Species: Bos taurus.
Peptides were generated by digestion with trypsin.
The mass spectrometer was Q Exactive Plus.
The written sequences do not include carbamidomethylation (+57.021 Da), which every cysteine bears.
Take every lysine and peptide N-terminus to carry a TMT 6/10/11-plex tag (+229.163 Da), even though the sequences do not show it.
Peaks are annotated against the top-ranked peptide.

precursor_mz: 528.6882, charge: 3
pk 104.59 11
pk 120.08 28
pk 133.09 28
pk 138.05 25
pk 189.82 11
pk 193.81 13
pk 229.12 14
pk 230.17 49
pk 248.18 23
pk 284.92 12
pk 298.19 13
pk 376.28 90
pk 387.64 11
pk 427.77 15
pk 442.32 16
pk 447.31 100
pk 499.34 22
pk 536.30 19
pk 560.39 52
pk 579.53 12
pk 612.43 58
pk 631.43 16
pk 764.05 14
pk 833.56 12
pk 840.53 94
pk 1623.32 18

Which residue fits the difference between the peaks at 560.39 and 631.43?
For a gap of 71.04, the match is alanine (A), with residue mass 71.04.

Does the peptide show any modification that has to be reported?
No modification to report.

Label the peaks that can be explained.
y1 +K (376.28) | y2 +A (447.31) | y3 +L (560.39) | y4 +A (631.43) | b2 +LV (442.32) | b3 +G (499.34) | b4 +L (612.43) | b6 +LD (840.53) | int. LD (229.12) | whole tag (230.17)

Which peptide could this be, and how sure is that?
LVGLLDLALAK (almost certain, 99%)

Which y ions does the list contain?
y1, y2, y3 and y4.

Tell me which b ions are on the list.
b2, b3, b4 and b6.